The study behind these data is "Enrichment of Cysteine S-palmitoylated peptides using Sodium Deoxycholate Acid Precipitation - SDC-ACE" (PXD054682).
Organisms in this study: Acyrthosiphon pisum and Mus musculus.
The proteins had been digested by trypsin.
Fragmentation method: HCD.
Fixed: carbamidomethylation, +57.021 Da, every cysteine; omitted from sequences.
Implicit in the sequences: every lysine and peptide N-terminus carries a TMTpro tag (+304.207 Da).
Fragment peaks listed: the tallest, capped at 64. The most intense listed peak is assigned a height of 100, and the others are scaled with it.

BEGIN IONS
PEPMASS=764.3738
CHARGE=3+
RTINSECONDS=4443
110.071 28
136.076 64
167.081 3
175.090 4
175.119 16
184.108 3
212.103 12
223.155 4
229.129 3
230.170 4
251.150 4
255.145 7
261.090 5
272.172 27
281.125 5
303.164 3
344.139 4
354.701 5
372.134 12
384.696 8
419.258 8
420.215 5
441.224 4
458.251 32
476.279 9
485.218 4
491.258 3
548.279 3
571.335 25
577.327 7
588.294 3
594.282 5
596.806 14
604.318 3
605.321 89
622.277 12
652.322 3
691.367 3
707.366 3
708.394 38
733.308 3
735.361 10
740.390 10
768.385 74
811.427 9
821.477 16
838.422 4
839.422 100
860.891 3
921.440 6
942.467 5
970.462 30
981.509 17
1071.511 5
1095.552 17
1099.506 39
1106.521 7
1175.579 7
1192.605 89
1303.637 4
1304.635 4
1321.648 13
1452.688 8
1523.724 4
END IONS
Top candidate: NGEYAMEPNCLHIWPR, high, 99%
Modified residues: only the fixed ones | Backbone bonds with an ion: 15 of 15 | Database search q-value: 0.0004 | Protein match: Kynurenine 3-monooxygenase (Kmo, Q91WN4) | Taxon: Mus musculus | Order taken from the database: none
Peak labels: {"y1": 175.119, "y2": 272.172, "y3": 458.251, "y4": 571.335, "y5": 708.394, "y5²⁺": 354.701, "y6": 821.477, "y7": 981.509, "y7²⁺": 491.258, "y8": 1095.552, "y8²⁺": 548.279, "y9": 1192.605, "y9²⁺": 596.806, "y10": 1321.648, "y11": 1452.688, "y12": 1523.724, "b1": 419.258, "b2": 476.279, "b3": 605.321, "b4": 768.385, "b5": 839.422, "b6": 970.462, "b7": 1099.506, "b12²⁺": 860.891, "y2-NH3": 255.145, "y3-NH3": 441.224, "y5-NH3": 691.367, "y9-NH3": 1175.579, "y10-H2O": 1303.637, "y10-H2O²⁺": 652.322, "b3-NH3": 588.294, "a3": 577.327, "a4": 740.390, "a5": 811.427, "a6": 942.467, "a7": 1071.511, "PN-CO internal": 184.108, "PN internal": 212.103, "LH-CO internal": 223.155, "LH internal": 251.150, "ME internal": 261.090, "PNC internal": 372.134, "PNCL internal": 485.218, "PNCLH internal": 622.277, "PNCLHI internal": 735.361, "immonium H": 110.071, "immonium Y": 136.076, "y10-H2O 13C": 1304.635}